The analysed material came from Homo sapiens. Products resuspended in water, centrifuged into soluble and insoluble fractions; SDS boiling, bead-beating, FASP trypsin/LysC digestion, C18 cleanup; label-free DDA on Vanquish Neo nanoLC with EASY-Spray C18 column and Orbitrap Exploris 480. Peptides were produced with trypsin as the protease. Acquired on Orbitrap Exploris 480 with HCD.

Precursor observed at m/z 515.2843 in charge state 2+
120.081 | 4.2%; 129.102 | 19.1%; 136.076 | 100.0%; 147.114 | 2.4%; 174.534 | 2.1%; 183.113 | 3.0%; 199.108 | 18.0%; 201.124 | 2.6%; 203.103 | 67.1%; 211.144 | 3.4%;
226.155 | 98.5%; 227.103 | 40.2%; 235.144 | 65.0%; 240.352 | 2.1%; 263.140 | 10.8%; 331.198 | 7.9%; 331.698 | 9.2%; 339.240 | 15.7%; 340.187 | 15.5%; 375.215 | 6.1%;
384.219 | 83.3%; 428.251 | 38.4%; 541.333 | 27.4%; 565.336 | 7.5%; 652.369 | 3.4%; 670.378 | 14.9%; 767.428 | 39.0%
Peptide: VYPELPKPS - near certain
Mods: none
Explained intensity: 94%
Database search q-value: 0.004
Order taken from the database: V1-Y2, P8-S9
Labelled peaks:
136.076 → immonium Y
199.108 → int PE-CO
203.103 → y2
211.144 → int LP
226.155 → int PK
227.103 → int PE
235.144 → a2
263.140 → b2
331.198 → y3
339.240 → int LPK
340.187 → int PEL
375.215 → y7-H2O++
384.219 → y7++
428.251 → y4
541.333 → y5
565.336 → int PELPK
652.369 → y6-H2O
670.378 → y6
767.428 → y7